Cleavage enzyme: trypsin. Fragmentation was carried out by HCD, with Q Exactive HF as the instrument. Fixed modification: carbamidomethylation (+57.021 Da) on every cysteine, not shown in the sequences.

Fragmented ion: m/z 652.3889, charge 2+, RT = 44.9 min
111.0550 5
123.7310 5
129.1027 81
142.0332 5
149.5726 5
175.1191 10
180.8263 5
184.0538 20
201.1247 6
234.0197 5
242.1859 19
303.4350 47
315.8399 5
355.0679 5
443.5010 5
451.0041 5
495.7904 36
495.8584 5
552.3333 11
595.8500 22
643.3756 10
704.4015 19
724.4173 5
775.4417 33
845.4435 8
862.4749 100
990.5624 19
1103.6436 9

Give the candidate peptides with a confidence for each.
LSLKSASNLSKR
Confidence: almost certain, 99%

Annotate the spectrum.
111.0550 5 ?
123.7310 5 ?
129.1027 81 ?
142.0332 5 ?
149.5726 5 ?
175.1191 10 y1
180.8263 5 ?
184.0538 20 ?
201.1247 6 b2
234.0197 5 ?
242.1859 19 int LK
303.4350 47 ?
315.8399 5 ?
355.0679 5 ?
443.5010 5 ?
451.0041 5 ?
495.7904 36 y9 2+
495.8584 5 ?
552.3333 11 y10 2+
595.8500 22 y11 2+
643.3756 10 prec-H2O 2+
704.4015 19 y6
724.4173 5 ?
775.4417 33 y7
845.4435 8 y8-NH3
862.4749 100 y8
990.5624 19 y9
1103.6436 9 y10

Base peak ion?
The ion y8 gives the peak at m/z 862.4749; it corresponds to the last 8 residues (SASNLSKR), charge 1+.